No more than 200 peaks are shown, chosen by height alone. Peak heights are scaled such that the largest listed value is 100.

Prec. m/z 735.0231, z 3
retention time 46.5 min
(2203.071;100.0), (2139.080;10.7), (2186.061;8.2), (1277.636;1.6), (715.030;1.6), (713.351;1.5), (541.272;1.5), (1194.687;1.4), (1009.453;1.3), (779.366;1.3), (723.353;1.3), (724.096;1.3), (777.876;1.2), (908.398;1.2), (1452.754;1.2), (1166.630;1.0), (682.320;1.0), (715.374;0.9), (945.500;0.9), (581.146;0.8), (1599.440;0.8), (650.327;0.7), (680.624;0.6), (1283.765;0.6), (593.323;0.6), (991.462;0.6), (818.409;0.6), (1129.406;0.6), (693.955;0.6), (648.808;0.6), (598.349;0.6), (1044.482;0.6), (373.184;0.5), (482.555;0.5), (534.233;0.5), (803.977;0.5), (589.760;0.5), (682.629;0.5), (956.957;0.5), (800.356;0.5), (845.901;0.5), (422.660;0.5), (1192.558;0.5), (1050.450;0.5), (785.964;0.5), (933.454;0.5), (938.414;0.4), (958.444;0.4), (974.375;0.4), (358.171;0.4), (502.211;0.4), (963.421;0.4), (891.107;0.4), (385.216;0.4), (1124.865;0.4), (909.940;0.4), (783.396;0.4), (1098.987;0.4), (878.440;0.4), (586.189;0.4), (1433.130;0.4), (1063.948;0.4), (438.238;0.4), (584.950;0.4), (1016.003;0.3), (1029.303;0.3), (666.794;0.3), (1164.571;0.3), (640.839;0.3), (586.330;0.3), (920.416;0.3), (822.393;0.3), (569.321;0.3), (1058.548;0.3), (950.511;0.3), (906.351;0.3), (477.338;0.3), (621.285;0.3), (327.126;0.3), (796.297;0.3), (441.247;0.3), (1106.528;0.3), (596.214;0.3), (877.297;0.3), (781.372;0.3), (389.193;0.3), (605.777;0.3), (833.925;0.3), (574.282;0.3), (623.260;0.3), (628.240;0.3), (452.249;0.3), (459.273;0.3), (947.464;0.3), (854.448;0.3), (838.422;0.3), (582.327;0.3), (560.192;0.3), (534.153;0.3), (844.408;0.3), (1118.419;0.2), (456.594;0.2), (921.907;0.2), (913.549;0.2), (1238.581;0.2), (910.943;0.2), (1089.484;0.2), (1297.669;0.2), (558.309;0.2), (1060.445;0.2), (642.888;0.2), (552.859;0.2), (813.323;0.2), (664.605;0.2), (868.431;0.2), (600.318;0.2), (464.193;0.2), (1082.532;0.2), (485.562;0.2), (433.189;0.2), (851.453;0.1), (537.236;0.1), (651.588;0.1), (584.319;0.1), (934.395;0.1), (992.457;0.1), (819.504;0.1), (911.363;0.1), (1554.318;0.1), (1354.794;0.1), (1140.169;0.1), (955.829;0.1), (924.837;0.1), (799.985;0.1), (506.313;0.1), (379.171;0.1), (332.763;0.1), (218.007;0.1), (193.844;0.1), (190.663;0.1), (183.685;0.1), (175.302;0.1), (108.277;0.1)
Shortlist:
1. IRDPNQGGKDITEEIM(ox)SGAR (tentative, 60%)
2. something unlisted (tentative, 40%)
Measured neutral mass: 2202.047 Da
Peak identities: 373.184 y4-NH3 | 385.216 b3 | 537.236 y5 | 541.272 b10²⁺ | 586.330 y6-CH4SO | 650.327 y6 | 715.374 y7-CH4SO | 779.366 y7 | 833.925 b15²⁺ | 838.422 b8 | 908.398 y8 | 909.940 y17²⁺ | 958.444 y18-H2O²⁺ | 991.462 y9-H2O | 992.457 y9-H2O M+1 | 1009.453 y9 | 1058.548 y10-CH4SO | 1277.636 b12-H2O | 2203.071 parent

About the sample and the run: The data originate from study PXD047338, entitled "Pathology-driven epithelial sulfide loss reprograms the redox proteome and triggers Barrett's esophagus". The sample analysed here came from Homo sapiens. Sample details: material: esophageal biopsy. The peptides result from digestion with trypsin. The mass spectrometer used for acquisition was timsTOF Pro 2.